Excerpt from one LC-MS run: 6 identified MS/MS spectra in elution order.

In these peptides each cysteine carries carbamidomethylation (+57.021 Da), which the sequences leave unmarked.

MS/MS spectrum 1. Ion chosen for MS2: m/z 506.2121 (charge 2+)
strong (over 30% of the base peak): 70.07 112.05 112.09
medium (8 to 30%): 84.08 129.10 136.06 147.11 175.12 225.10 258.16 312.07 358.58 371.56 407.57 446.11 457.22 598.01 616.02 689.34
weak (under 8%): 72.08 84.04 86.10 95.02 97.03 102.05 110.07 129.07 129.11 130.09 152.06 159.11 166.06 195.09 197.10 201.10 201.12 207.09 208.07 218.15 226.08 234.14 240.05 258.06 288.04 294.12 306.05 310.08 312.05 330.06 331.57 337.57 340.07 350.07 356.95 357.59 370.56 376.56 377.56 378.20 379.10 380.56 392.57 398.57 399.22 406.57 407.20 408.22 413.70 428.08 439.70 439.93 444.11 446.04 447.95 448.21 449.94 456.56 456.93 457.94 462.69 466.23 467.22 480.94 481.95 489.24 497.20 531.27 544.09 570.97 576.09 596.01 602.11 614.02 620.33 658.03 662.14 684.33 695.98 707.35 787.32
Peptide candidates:
1) SHS[Phospho]LEGSSK: confident, 99%
Backbone bonds with an ion: 6 of 8
Peak annotations: [(225.10, "b2"), (129.10, "y1-H2O"), (457.22, "precursor-H3PO4++"), (84.08, "imm. K-NH3"), (689.34, "y7-H3PO4"), (147.11, "y1"), (110.07, "imm. H"), (130.09, "y1-NH3"), (378.20, "y4"), (294.12, "b3-H3PO4"), (462.69, "y8++"), (234.14, "y2"), (197.10, "a2"), (620.33, "y6"), (413.70, "y8-H3PO4++"), (102.05, "imm. E"), (207.09, "b2-H2O"), (787.32, "y7"), (84.04, "imm. E-H2O"), (407.20, "b4-H3PO4"), (497.20, "precursor-H2O++"), (86.10, "imm. L/I")]

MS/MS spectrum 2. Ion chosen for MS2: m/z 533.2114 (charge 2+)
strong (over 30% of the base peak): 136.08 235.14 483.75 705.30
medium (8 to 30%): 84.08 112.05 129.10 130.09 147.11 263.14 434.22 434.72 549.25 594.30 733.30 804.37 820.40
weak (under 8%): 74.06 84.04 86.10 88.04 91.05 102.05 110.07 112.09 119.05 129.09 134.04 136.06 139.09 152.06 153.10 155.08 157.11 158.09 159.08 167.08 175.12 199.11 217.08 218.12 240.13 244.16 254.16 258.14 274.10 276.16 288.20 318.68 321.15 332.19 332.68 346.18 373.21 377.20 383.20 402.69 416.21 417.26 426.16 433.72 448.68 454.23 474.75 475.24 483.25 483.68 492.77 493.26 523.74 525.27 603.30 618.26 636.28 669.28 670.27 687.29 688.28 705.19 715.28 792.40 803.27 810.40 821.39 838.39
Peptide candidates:
1) YVS[Phospho]SDGTEK: confident, 98%
Backbone bonds with an ion: 7 of 8
Peak annotations: [(136.08, "imm. Y"), (235.14, "a2"), (705.30, "y7-H3PO4"), (129.10, "y1-H2O"), (147.11, "y1"), (804.37, "y8-H3PO4"), (434.22, "y4"), (84.08, "imm. K-NH3"), (130.09, "y1-NH3"), (549.25, "y5"), (263.14, "b2"), (803.27, "y7"), (636.28, "y6"), (102.05, "imm. E"), (258.14, "y2-H2O"), (84.04, "imm. E-H2O"), (402.69, "y8-H3PO4++"), (276.16, "y2"), (88.04, "imm. D"), (377.20, "y3"), (416.21, "y4-H2O"), (159.08, "internal-GT"), (618.26, "y6-H2O"), (274.10, "internal-DGT"), (74.06, "imm. T")]

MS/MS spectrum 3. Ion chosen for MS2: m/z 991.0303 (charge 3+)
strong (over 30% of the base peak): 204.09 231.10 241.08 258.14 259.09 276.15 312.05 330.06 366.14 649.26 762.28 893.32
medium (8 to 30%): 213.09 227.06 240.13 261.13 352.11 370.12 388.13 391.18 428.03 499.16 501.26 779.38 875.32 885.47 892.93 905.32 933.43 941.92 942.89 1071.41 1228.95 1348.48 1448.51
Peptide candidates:
1) EEEEAEDKEDEDDRDEDEDEEDEK: probable, 90%
Backbone bonds with an ion: 7 of 23 | Source protein: Calreticulin (Calr, P18418) | Species: Rattus norvegicus
Peak annotations: [(276.15, "y2"), (241.08, "b2-H2O"), (259.09, "b2"), (258.14, "y2-H2O"), (762.28, "y12++"), (231.10, "a2"), (649.26, "y5"), (893.32, "y7"), (370.12, "b3-H2O"), (388.13, "b3"), (1448.51, "b12"), (391.18, "y3"), (1348.48, "b22++"), (499.16, "b4-H2O"), (1071.41, "b9-H2O"), (875.32, "y7-H2O")]

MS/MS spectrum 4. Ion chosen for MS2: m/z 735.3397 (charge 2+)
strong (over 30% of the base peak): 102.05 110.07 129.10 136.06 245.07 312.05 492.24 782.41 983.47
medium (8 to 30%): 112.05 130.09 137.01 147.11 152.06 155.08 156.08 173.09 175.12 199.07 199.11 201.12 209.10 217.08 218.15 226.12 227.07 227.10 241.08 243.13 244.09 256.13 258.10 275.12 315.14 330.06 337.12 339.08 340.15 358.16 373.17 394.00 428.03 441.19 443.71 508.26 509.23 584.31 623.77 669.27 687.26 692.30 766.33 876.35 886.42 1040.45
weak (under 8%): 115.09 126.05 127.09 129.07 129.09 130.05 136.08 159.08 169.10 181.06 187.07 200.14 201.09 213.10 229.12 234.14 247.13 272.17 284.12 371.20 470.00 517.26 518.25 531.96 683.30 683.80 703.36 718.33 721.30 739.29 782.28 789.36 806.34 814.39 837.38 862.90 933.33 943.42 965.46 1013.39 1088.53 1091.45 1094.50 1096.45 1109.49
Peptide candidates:
1) EDLEPPAQDQEAK: confident, 99%
Backbone bonds with an ion: 8 of 12 | Source protein: Gamma-synuclein (Sncg, Q63544) | Species: Rattus norvegicus
Peak annotations: [(983.47, "y9"), (129.10, "y1-H2O"), (245.07, "b2"), (492.24, "y9++"), (102.05, "a1"), (886.42, "y8"), (147.11, "y1"), (358.16, "b3"), (130.09, "y1-NH3"), (227.07, "b2-H2O"), (218.15, "y2"), (217.08, "a2"), (201.12, "y2-NH3"), (443.71, "y8++"), (340.15, "b3-H2O"), (509.23, "internal-PPAQD"), (718.33, "y6"), (789.36, "y7"), (1094.50, "y10-H2O"), (965.46, "y9-H2O"), (200.14, "y2-H2O")]

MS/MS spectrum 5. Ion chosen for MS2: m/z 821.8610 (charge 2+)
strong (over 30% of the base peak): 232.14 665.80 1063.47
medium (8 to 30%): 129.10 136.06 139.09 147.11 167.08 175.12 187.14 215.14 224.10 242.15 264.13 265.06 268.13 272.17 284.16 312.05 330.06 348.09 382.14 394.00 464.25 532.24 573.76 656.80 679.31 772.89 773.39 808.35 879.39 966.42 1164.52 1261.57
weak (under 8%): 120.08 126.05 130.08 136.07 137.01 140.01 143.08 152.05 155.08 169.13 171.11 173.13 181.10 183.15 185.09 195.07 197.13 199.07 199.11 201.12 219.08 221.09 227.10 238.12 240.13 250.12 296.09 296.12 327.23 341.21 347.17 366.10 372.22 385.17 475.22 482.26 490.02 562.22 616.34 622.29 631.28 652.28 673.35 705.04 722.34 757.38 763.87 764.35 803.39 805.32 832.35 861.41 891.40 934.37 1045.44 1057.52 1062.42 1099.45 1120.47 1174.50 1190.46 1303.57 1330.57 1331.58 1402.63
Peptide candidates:
1) TLS[Phospho]PTPSAEGFQDGR: confident, 99%
Backbone bonds with an ion: 13 of 14 | Source protein: Actin-binding LIM protein 1 (Ablim1, A0A8I5Y6A1) | Species: Rattus norvegicus
Peak annotations: [(1063.47, "y10"), (665.80, "y13-H3PO4++"), (232.14, "y2"), (1261.57, "y12"), (679.31, "y6"), (532.24, "y10++"), (167.08, "internal-PS-H2O"), (966.42, "y9"), (215.14, "b2"), (187.14, "a2"), (808.35, "y7"), (175.12, "y1"), (879.39, "y8"), (382.14, "b3"), (284.16, "b3-H3PO4"), (1164.52, "y11"), (573.76, "y11-H2O++"), (348.09, "internal-S[Phospho]PT-H2O"), (265.06, "internal-S[Phospho]P"), (120.08, "imm. F"), (199.11, "internal-PT"), (185.09, "internal-PS"), (347.17, "y3"), (482.26, "b5-H3PO4"), (622.29, "y5"), (171.11, "internal-PT-CO"), (475.22, "y4"), (562.22, "b5-H2O"), (181.10, "internal-PT-H2O"), (197.13, "b2-H2O"), (385.17, "internal-PSAE"), (722.34, "y14-H3PO4++"), (366.10, "internal-S[Phospho]PT")]

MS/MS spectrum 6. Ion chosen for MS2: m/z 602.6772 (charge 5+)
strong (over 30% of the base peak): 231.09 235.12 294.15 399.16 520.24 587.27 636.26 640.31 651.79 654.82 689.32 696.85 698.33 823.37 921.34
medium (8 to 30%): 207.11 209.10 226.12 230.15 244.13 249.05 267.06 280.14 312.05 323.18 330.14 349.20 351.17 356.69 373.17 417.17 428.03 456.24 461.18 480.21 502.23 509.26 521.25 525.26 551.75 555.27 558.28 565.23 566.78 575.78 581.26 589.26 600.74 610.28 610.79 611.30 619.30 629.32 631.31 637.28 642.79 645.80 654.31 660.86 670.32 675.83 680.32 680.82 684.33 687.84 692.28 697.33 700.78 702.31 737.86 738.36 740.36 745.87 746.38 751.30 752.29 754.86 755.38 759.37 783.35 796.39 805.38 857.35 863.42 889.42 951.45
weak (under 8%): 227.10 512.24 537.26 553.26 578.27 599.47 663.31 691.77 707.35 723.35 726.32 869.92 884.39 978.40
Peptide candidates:
1) KDEGKAPHWTSASLTEAAAHPHS[Phospho]PEM[Oxidation]K: confident, 99%
Backbone bonds with an ion: 18 of 26 | Source protein: Microtubule-associated protein 2 (Map2, P15146) | Species: Rattus norvegicus
Peak annotations: [(698.33, "b13++"), (689.32, "b13-H2O++"), (636.26, "y11++"), (921.34, "y7"), (587.27, "y11-H3PO4++"), (520.24, "y4"), (823.37, "y7-H3PO4"), (654.82, "b12++"), (294.15, "y2"), (231.09, "internal-TE"), (235.12, "internal-PH"), (651.79, "y12-H3PO4++"), (702.31, "y13-H3PO4++"), (754.86, "b14++"), (566.78, "b10-H2O++"), (751.30, "y13++"), (796.39, "b15-H2O++"), (456.24, "y4-CH4SO"), (461.18, "y7++"), (351.17, "internal-AAAH"), (610.79, "b11-NH3++"), (745.87, "b14-H2O++"), (611.30, "b6-H2O"), (600.74, "y10++"), (700.78, "y12++"), (589.26, "y5-H3PO4"), (645.80, "b12-H2O++"), (280.14, "internal-AAH"), (525.26, "b9++"), (857.35, "y7-CH4SO"), (619.30, "b11++"), (551.75, "y10-H3PO4++"), (575.78, "b10++"), (692.28, "y12-NH3++"), (226.12, "b2-H2O"), (558.28, "b5"), (230.15, "y2-CH4SO"), (863.42, "b8"), (629.32, "b6"), (805.38, "b15++"), (502.23, "y4-H2O"), (565.23, "y9++"), (373.17, "b3"), (244.13, "b2"), (610.28, "b11-H2O++"), (209.10, "internal-AH"), (537.26, "b15+++"), (869.92, "b16++"), (691.77, "y12-H2O++"), (726.32, "y6-H3PO4"), (227.10, "b2-NH3")]

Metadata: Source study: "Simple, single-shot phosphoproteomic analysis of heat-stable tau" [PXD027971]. Organisms in this study: Macaca mulatta and Rattus norvegicus. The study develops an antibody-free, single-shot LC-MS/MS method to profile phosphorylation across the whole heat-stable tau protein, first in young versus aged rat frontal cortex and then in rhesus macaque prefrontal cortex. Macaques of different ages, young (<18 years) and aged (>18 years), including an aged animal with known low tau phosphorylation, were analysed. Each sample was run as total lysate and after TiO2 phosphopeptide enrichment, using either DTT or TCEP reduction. The sample was digested using trypsin. Acquisition instrument: Q Exactive.